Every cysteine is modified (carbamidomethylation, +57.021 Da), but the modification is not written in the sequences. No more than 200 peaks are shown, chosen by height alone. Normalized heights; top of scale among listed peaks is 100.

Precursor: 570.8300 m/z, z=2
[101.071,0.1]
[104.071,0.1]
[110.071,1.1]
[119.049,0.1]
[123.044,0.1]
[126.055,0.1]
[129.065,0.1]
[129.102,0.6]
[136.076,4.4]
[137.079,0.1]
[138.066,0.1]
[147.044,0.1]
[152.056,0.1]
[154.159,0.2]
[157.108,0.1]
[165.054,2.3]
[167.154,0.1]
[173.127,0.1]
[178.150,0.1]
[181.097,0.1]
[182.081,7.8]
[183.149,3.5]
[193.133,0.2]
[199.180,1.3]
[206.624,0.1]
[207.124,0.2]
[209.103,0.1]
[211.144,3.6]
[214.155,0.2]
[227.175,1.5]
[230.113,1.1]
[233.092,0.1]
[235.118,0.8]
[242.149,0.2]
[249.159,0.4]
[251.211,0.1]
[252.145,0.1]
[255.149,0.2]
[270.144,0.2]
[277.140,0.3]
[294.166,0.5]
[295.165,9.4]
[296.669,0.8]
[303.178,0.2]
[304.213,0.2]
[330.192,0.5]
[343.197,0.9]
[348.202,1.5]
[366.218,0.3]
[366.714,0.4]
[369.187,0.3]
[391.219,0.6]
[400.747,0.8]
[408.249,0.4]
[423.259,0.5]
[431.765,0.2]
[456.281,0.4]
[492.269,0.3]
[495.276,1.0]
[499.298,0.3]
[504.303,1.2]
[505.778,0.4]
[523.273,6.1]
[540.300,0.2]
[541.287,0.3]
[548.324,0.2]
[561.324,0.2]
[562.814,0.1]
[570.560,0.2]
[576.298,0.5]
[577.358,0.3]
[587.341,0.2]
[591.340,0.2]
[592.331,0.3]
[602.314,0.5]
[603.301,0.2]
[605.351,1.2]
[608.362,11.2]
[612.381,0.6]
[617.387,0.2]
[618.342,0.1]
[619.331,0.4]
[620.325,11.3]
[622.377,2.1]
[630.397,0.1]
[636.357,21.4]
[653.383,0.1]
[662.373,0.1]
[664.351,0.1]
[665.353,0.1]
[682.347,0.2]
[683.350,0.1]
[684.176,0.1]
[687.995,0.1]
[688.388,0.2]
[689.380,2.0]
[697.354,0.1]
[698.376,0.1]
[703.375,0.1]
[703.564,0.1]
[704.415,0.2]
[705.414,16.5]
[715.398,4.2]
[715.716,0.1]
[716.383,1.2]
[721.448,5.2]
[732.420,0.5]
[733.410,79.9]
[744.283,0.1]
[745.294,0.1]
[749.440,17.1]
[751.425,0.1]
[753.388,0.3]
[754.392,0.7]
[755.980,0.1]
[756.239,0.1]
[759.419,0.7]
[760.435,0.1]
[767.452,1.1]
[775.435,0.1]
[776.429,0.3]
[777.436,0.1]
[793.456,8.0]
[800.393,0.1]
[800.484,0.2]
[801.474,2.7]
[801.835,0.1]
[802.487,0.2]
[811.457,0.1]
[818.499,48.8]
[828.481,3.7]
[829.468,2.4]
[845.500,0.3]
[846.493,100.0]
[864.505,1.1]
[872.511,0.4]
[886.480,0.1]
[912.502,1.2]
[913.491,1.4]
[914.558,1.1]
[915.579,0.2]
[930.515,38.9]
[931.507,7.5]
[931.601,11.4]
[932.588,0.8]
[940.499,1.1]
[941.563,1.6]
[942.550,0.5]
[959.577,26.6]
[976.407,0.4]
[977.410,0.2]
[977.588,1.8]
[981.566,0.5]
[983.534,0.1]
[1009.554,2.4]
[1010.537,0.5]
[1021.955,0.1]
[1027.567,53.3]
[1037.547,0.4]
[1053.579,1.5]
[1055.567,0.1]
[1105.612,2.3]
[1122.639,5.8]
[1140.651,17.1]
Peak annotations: 182.081 y_1, 295.165 y_2, 408.249 y_3, 793.456 y_6, 930.515 y_7, 1027.567 y_8, 211.144 b_2, 348.202 b_3, 504.303 b_4, 605.351 b_5, 303.178 b_5(2+), 733.410 b_6, 846.493 b_7, 959.577 b_8, 620.325 y_5-17, 776.429 y_6-17, 912.502 y_7-18, 913.491 y_7-17, 1009.554 y_8-18, 1010.537 y_8-17, 505.778 y_8-17(2+), 193.133 b_2-18, 330.192 b_3-18, 587.341 b_5-18, 715.398 b_6-18, 716.383 b_6-17, 828.481 b_7-18, 829.468 b_7-17, 941.563 b_8-18, 942.550 b_8-17, 183.149 a_2, 577.358 a_5, 705.414 a_6, 818.499 a_7, 1140.651 parent, 199.180 internal IL-28, 207.124 internal PH-28, 214.155 internal QI-28, 227.175 internal IL, 230.113 internal TQ, 235.118 internal PH, 242.149 internal QI, 294.166 internal HR, 343.197 internal TQI, 391.219 internal PHR, 456.281 internal TQIL, 492.269 internal PHRT, 499.298 internal RTQI, 523.273 internal HRTQ, 101.071 imm(Q), 110.071 imm(H), 136.076 imm(Y), 137.079 imm(Y) isotope, 777.436 y_6-17 isotope
Likeliest peptide: LPHRTQILY
Estimated confidence: near certain
Could also be: none
Mods: none | Intensity explained: 80% | Bonds covered: 8 of 8 | Source protein: tRNA (adenine(58)-N(1))-methyltransferase catalytic subunit TRMT61A (TRMT61A, Q96FX7) | Protein positions: 80-88 | Measured neutral mass: 1139.645 Da | Residues whose order the peaks leave open: none

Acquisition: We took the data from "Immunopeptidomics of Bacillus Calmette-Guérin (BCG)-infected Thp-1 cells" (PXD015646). No enzymatic digestion preceded the measurement of these peptides. The experiment used Orbitrap Fusion Lumos as its mass spectrometer.